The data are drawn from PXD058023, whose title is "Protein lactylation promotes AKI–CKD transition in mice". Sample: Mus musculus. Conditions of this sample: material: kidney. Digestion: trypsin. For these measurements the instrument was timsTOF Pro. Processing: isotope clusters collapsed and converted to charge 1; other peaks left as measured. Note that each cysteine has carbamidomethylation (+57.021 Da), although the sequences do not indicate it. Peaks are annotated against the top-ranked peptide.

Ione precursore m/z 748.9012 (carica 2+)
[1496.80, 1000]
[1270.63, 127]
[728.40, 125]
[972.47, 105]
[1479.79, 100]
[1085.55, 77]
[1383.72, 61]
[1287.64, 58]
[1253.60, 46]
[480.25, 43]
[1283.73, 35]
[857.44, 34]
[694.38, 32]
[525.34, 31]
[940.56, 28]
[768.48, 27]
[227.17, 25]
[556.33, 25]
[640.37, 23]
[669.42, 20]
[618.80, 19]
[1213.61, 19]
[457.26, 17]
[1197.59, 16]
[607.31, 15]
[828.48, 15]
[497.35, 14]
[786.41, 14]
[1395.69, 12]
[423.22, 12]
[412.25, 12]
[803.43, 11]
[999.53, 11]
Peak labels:
mz,ion
423.22,y3 +FEK
480.25,y4 +G
694.38,y5 +K[hydroxyisobutyryl]
857.44,y6 +Y
972.47,y7 +D
1085.55,y8 +L
1213.61,y9 +Q
607.31,y9(2+)
1270.63,y10 +G
1383.72,y11 +I
227.17,b2 +LI
412.25,b4 +GQ
525.34,b5 +L
640.37,b6 +D
803.43,b7 +Y
1253.60,y10-17
786.41,b7-17
1496.80,p
Ranked matches: {"LIGQLDYK[hydroxyisobutyryl]GFEK": "probable, 90%"}
Chemical formula: C70H109N15O21 | Calculated mass: 1495.7922 Da | Error: -2.9 ppm | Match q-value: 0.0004 | From protein: Trifunctional enzyme subunit alpha, mitochondrial (Hadha, Q8BMS1) | Residues the ladder does not order: F10-K12